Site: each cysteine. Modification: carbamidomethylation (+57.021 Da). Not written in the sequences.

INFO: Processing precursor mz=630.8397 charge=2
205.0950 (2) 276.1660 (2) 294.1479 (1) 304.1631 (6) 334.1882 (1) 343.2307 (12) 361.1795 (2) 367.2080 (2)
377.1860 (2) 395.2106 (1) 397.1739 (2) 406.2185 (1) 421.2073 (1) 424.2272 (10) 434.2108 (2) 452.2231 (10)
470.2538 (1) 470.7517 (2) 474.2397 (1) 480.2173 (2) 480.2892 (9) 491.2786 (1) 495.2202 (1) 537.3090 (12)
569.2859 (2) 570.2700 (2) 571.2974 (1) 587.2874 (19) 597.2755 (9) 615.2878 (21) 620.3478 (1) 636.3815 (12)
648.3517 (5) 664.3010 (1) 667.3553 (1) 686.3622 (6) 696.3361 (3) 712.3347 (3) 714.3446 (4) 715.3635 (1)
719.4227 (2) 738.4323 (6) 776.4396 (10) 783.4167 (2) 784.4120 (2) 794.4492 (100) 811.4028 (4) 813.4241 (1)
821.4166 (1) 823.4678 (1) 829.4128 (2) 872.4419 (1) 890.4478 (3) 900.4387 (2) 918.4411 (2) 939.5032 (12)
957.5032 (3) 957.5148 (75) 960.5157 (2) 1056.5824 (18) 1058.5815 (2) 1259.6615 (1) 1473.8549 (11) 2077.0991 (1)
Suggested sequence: GFVYGTVGHPVK [firm]
Modified residues: none | Formula: C60H89N15O15 | Theoretical neutral mass: 1259.6663 Da | Precursor error: -1.1 ppm | Share of listed intensity explained: 64% | Cleavages seen: 7 of 11 | Precursor neutral mass: 1259.665 Da | Stretches of unproven order: G1-F2, G5-T6, P10-K12
Assigned peaks:
ion	m/z
b2	205.10
a3	276.17
b3	304.16
y3	343.23
internal VYGT	421.21
y9-18^2	470.25
y9-17^2	470.75
y4	480.29
y5	537.31
y6	636.38
y7-18	719.42
y8-18	776.44
y8	794.45
a9	890.45
b9-18	900.44
b9	918.44
y9-18	939.50
y9	957.51
y10	1056.58

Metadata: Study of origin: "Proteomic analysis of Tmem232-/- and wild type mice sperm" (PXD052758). The sample originates from Mus musculus. Recorded for this sample: material: sperm from caudal epididymis; time: 8 weeks old; multiplexed genotypes: Tmem232 knockout and wild type. For digestion, trypsin was used. The instrument used was timsTOF Pro. The peak lists were processed by MaxQuant, which moves fragments of known charge to their 1+ m/z.